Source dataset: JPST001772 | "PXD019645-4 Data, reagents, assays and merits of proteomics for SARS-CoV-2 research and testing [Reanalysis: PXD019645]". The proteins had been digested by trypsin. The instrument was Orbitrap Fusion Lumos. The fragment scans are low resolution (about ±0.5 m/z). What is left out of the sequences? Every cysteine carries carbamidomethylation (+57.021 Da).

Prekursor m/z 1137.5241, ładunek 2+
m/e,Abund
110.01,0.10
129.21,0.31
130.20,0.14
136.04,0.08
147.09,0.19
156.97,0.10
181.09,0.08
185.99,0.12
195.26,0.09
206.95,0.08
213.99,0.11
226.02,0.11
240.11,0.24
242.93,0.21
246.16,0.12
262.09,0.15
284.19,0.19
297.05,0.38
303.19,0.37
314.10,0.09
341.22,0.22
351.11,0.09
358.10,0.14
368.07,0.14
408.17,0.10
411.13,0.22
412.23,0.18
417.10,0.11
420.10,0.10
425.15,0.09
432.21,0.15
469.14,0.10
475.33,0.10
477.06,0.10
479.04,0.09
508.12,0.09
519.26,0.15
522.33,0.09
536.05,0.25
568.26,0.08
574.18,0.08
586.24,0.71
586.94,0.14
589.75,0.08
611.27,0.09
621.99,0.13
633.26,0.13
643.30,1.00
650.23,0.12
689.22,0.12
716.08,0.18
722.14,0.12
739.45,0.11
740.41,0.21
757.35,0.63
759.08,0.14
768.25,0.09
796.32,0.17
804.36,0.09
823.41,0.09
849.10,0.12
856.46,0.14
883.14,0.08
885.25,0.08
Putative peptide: (-17.03)-QKPAQNYDDNFNVNGPGEGVK (secure)
Modifications: cyclisation to pyroglutamate on the N-terminus | Elemental formula: C98H144N28O35 | Error: -0.5 ppm | Share of listed intensity explained: 44% | Cleavages seen: 11 of 20 | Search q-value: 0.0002 | Precursor neutral mass: 2273.034 Da | Residues the ladder does not order: Q1-K2, P3-A4, Q5-N6, Y7-N12, P16-G17
Peak assignments:
129.21  y1-H2O
136.04  Y immonium
147.09  y1
240.11  b2
246.16  y2
303.19  y3
408.17  b4
432.21  y4
519.26  b5-NH3
568.26  y6-H2O
586.24  y6
633.26  b6-NH3
643.30  y7
650.23  b6
757.35  y8
796.32  b7-NH3
856.46  y9